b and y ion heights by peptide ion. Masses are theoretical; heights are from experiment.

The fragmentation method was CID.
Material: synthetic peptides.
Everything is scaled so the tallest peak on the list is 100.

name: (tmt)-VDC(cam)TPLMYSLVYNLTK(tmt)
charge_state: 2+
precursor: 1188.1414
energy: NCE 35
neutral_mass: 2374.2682
mz: [376.276,444.266,477.323,583.853,590.407,604.296,704.450,705.344,730.905,787.447,802.397,867.514,886.497,915.481,966.582,1024.026,1046.521,1079.666,1166.698,1209.585,1296.617,1329.762,1409.701,1460.802,1508.769,1670.939,1671.832,1771.987,1785.875,1898.959,1932.017,2000.007]
intensity: [48.00,99.02,50.98,2.00,15.00,11.00,20.00,47.00,6.00,33.01,3.00,49.00,6.00,54.98,18.99,5.00,77.98,8.00,46.00,9.00,14.00,41.99,43.99,38.99,28.00,100.00,58.01,4.00,10.00,5.00,79.98,6.00]
ion: ["y1","b2","y2","y8^2","y3","b3","y4","b4","y10^2","y11^2","b5","y5","y13^2","b6","y6","y15^2","b7","y7","y8","b8","b9","y9","b10","y10","b11","y12","b12","y13","b13","b14","y14","b15"]

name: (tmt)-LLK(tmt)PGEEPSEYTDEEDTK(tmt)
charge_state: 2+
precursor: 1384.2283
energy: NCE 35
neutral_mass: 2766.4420
mz: [456.338,477.323,592.350,721.393,813.596,850.436,851.477,910.649,959.514,965.462,967.670,977.934,1024.035,1066.510,1088.557,1096.713,1146.070,1156.563,1196.594,1213.105,1225.756,1229.573,1322.808,1358.616,1409.840,1445.648,1538.883,1542.701,1671.744,1701.946,1800.786,1802.994,1857.807,1918.021,1954.860]
intensity: [4.00,31.01,8.00,6.00,100.00,33.01,6.00,1.00,4.00,8.00,4.00,1.00,2.00,10.00,2.00,28.00,12.00,11.00,3.00,12.00,46.00,16.00,3.00,4.00,2.00,3.00,13.00,50.00,12.00,6.00,4.00,2.00,6.00,26.00,81.98]
ion: ["b2","y2","y3","y4","b3","y5","b11^2","b4","b13^2","y6","b5","y15^2","b14^2","y7","b15^2","b6","b16^2","y16^2","b17^2","y17^2","b7","y8","b8","y9","b9","y10","b10","y11","y12","b11","y13","b12","y14","b13","y15"]

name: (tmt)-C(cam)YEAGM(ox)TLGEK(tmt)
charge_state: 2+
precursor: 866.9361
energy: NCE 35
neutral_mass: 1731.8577
mz: [376.276,390.201,505.318,526.286,553.264,562.340,672.339,675.424,682.307,753.344,776.472,810.365,923.507,957.401,980.528,1051.566,1058.448,1171.532,1180.608,1228.554,1343.671,1357.597]
intensity: [87.01,43.99,30.00,7.00,27.00,83.98,2.00,39.99,100.00,68.02,87.01,32.01,18.01,12.00,35.01,58.98,8.00,21.00,6.00,5.00,18.01,22.00]
ion: ["y1","b1","y2","y8^2","b2","y3","y10^2","y4","b3","b4","y5","b5","y6","b6","y7","y8","b7","b8","y9","b9","y10","b10"]

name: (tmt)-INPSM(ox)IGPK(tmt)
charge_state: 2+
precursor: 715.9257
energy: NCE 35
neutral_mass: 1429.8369
mz: [343.254,376.276,395.738,439.254,457.297,473.328,487.781,530.350,544.802,554.350,641.382,643.434,788.417,790.469,877.501,901.501,958.523,974.554,1055.576,1088.597]
intensity: [50.00,58.98,2.00,3.00,100.00,71.00,6.00,83.01,24.00,7.00,21.00,43.99,26.00,12.00,14.00,40.99,31.01,75.00,18.01,42.99]
ion: ["b1","y1","y5^2","y6^2","b2","y2","y7^2","y3","y8^2","b3","b4","y4","b5","y5","y6","b6","b7","y7","b8","y8"]

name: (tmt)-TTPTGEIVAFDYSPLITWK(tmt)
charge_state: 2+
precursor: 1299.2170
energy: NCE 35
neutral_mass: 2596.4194
mz: [376.276,432.266,562.355,630.366,663.403,687.387,776.487,816.430,834.964,889.571,929.514,956.027,984.538,986.624,1028.583,1073.656,1083.588,1099.620,1134.112,1236.719,1246.688,1351.746,1361.715,1498.814,1524.778,1569.851,1611.810,1668.920,1782.004,1821.947,1911.047,1935.031,1968.068]
intensity: [8.00,12.00,27.00,7.00,58.98,7.00,18.01,64.01,1.00,4.00,56.98,1.00,12.00,77.98,72.02,37.01,1.00,56.98,2.00,100.00,35.01,38.99,91.02,41.99,27.00,56.01,36.01,31.01,15.00,14.00,1.00,20.00,5.00]
ion: ["y1","b2","y2","b4","y3","b5","y4","b6","y12^2","y5","b7","y14^2","y15^2","y6","b8","y7","y17^2","b9","y18^2","y8","b10","y9","b11","y10","b12","y11","b13","y12","y13","b15","y14","b16","y15"]

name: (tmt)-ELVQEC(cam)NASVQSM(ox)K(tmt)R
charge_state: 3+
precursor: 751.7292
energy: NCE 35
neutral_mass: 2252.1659
mz: [571.365,699.424,713.361,947.987,1040.034]
intensity: [100.00,100.00,100.00,100.00,100.00]
ion: ["b3","b4","y10^2","y14^2","b14^2"]

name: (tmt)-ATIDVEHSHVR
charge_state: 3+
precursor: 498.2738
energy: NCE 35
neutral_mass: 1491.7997
mz: [175.119,249.643,274.187,301.207,318.172,382.694,402.255,411.246,432.228,489.741,515.339,541.788,596.807,610.317,630.366,635.337,659.851,729.434,764.380,858.477,863.448]
intensity: [14.00,3.00,7.00,3.00,41.99,5.00,5.00,20.00,83.98,6.00,6.00,13.00,6.00,12.00,100.00,35.01,16.00,20.00,8.00,32.01,1.00]
ion: ["y1","y4^2","y2","b1","y5^2","y6^2","b2","y3","y7^2","y8^2","b3","b8^2","y10^2","b9^2","b4","y5","b10^2","b5","y6","b6","y7"]

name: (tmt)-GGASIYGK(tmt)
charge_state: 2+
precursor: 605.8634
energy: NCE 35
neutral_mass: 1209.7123
mz: [287.192,344.213,355.226,376.276,398.742,415.250,433.297,434.260,462.771,502.282,596.361,615.366,709.445,778.430,796.477,835.451,867.514,924.535]
intensity: [7.06,12.94,0.39,16.08,0.78,22.35,38.43,7.06,1.57,38.82,100.00,25.10,20.40,27.44,39.21,9.41,14.12,23.54]
ion: ["b1","b2","y4^2","y1","y5^2","b3","y2","y6^2","y7^2","b4","y3","b5","y4","b6","y5","b7","y6","y7"]

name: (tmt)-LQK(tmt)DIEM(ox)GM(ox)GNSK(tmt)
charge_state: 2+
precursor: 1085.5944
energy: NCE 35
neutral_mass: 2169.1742
mz: [376.276,463.308,828.571,838.429,914.471,943.598,985.464,1056.682,1185.724,1227.591,1332.760,1342.618]
intensity: [8.33,8.33,8.33,16.66,8.33,100.00,25.00,16.66,33.33,50.00,16.66,8.33]
ion: ["y1","y2","b3","y6","y12^2","b4","y7","b5","b6","y9","b7","y10"]

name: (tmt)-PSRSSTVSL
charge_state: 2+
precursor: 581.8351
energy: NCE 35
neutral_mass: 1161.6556
mz: [219.134,318.202,329.198,372.714,375.211,414.255,419.250,423.238,472.772,506.282,516.288,570.356,657.388,744.420,749.415,836.447,845.468,944.536,1031.568]
intensity: [15.00,2.00,3.00,6.00,2.00,13.00,1.00,20.00,64.99,2.00,100.00,8.00,2.00,2.00,3.00,4.00,11.00,18.99,4.00]
ion: ["y2","y3","b4^2","b5^2","y7^2","b2","y4","b6^2","b7^2","y5","b8^2","b3","b4","b5","y7","y8","b6","b7","b8"]

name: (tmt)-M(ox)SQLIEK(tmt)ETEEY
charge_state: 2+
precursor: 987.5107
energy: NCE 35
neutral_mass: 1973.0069
mz: [377.206,464.238,592.296,652.886,670.257,691.866,705.380,717.407,755.896,767.931,799.412,818.464,832.453,896.974,947.507,1027.515,1156.557,1269.641,1304.765,1382.725,1433.807,1510.784,1597.816]
intensity: [5.19,2.60,7.79,12.99,1.30,1.30,12.99,35.06,5.19,22.08,3.90,24.67,80.52,100.00,29.86,49.34,41.55,31.18,2.60,18.18,1.30,9.09,23.38]
ion: ["b1","b2","b3","b7^2","y5","y9^2","b4","b8^2","y10^2","b9^2","y11^2","b5","b10^2","b11^2","b6","y6","y7","y8","b7","y9","b8","y10","y11"]